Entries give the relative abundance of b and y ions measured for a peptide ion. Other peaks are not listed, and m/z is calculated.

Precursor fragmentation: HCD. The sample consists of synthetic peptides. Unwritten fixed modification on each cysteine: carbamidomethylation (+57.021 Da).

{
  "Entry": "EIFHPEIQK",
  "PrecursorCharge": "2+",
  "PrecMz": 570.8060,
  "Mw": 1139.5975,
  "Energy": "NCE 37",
  "peaks": [[147.113, 24, "y1+"], [243.134, 25, "b2+"], [259.153, 2, "y4++"], [275.171, 17, "y2+"], [376.208, 13, "y6++"], [388.255, 23, "y3+"], [390.202, 1, "b3+"], [449.743, 2, "y7++"], [517.298, 9, "y4+"], [527.261, 27, "b4+"], [614.351, 100, "y5+"], [624.314, 10, "b5+"], [751.410, 11, "y6+"], [753.357, 21, "b6+"], [866.441, 11, "b7+"], [898.478, 13, "y7+"], [994.499, 1, "b8+"]]
}

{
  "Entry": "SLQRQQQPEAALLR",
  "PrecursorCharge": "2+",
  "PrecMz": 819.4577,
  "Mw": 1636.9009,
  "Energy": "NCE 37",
  "peaks": [[175.119, 100, "y1+"], [201.123, 19, "b2+"], [288.203, 12, "y2+"], [329.182, 6, "b3+"], [401.287, 14, "y3+"], [435.233, 7, "b7++"], [472.324, 12, "y4+"], [485.283, 29, "b4+"], [543.361, 60, "y5+"], [548.281, 13, "b9++"], [583.799, 22, "b10++"], [613.342, 15, "b5+"], [619.318, 7, "b11++"], [655.370, 12, "y11++"], [675.860, 3, "b12++"], [741.400, 30, "b6+"], [769.457, 96, "y7+"], [869.459, 66, "b7+"], [897.515, 38, "y8+"], [1025.574, 40, "y9+"], [1095.554, 34, "b9+"], [1153.632, 39, "y10+"], [1166.591, 7, "b10+"], [1237.628, 33, "b11+"], [1350.712, 15, "b12+"], [1463.797, 14, "b13+"]]
}

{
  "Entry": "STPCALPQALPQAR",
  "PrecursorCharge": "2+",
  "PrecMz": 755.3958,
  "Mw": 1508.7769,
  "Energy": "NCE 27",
  "peaks": [[175.119, 1, "y1+"], [189.087, 1, "b2+"], [246.156, 1, "y2+"], [374.215, 1, "y3+"], [440.754, 3, "y8++"], [446.170, 1, "b4+"], [471.267, 17, "y4+"], [497.296, 1, "y9++"], [517.208, 3, "b5+"], [584.352, 3, "y5+"], [612.830, 1, "y11++"], [630.292, 5, "b6+"], [655.389, 3, "y6+"], [661.356, 66, "y12++"], [711.880, 1, "y13++"], [727.344, 1, "b7+"], [783.447, 2, "y7+"], [880.500, 100, "y8+"], [926.440, 1, "b9+"], [993.584, 10, "y9+"], [1039.524, 1, "b10+"], [1064.621, 9, "y10+"], [1224.652, 3, "y11+"], [1321.704, 5, "y12+"]]
}

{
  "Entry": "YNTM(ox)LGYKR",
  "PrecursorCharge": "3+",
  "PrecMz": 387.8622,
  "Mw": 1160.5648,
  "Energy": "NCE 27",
  "peaks": [[175.119, 48, "y1+"], [233.642, 4, "y3++"], [262.153, 5, "y4++"], [278.114, 15, "b2+"], [303.214, 13, "y2+"], [318.695, 18, "y5++"], [392.213, 35, "y6++"], [442.737, 97, "y7++"], [466.277, 18, "y3+"], [499.758, 83, "y8++"], [523.299, 100, "y4+"], [526.197, 3, "b4+"], [636.383, 100, "y5+"], [783.418, 25, "y6+"]]
}

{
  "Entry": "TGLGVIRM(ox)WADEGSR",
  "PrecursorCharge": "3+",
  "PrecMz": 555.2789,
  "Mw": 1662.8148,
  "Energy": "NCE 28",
  "peaks": [[159.076, 17, "b2+"], [175.119, 1, "y1+"], [262.151, 1, "y2+"], [272.160, 8, "b3+"], [282.125, 1, "y5++"], [317.643, 1, "y6++"], [319.172, 4, "y3+"], [329.182, 4, "b4+"], [349.221, 1, "b7++"], [410.683, 1, "y7++"], [422.739, 2, "b8++"], [428.250, 4, "b5+"], [448.215, 11, "y4+"], [484.201, 1, "y8++"], [515.779, 1, "b9++"], [541.334, 1, "b6+"], [551.297, 1, "b10++"], [562.251, 8, "y9++"], [563.242, 14, "y5+"], [608.811, 1, "b11++"], [618.793, 32, "y10++"], [634.279, 5, "y6+"], [668.327, 13, "y11++"], [673.332, 1, "b12++"], [696.838, 100, "y12++"], [701.843, 1, "b13++"], [753.380, 21, "y13++"], [781.891, 17, "y14++"], [820.358, 1, "y7+"], [844.471, 1, "b8+"], [967.394, 1, "y8+"], [1030.550, 1, "b9+"], [1101.587, 1, "b10+"]]
}

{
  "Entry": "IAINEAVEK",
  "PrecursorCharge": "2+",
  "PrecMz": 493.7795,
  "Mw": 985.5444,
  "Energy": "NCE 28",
  "peaks": [[147.113, 8, "y1+"], [185.128, 100, "b2+"], [276.155, 12, "y2+"], [298.213, 5, "b3+"], [345.177, 1, "y6++"], [375.224, 11, "y3+"], [401.719, 17, "y7++"], [412.255, 1, "b4+"], [437.237, 2, "y8++"], [446.261, 15, "y4+"], [541.298, 1, "b5+"], [575.304, 13, "y5+"], [612.335, 1, "b6+"], [689.346, 56, "y6+"], [802.430, 78, "y7+"], [840.446, 1, "b8+"], [873.468, 56, "y8+"]]
}